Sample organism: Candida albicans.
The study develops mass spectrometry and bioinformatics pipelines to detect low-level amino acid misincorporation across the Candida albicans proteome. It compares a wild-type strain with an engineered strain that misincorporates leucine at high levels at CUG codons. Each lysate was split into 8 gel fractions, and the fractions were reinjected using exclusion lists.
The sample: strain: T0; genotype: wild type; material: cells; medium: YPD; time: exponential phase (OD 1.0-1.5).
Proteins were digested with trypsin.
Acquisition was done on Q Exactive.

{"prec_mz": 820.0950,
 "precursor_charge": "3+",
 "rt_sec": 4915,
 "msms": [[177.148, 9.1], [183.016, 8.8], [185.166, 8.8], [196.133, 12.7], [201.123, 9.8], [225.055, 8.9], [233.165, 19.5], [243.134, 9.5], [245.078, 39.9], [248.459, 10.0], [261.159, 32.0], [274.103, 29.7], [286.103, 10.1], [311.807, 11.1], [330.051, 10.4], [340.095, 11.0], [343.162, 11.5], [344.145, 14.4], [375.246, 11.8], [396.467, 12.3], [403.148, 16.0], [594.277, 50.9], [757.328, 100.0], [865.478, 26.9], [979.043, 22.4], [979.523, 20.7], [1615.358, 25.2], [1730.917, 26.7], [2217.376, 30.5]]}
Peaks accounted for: 261.159 y2, 274.103 b3, 865.478 y15++, 979.043 y17++, 403.148 b4, 343.162 internal-EVN
Match: SADEVNIDTASLEELRDILINK, probability 60%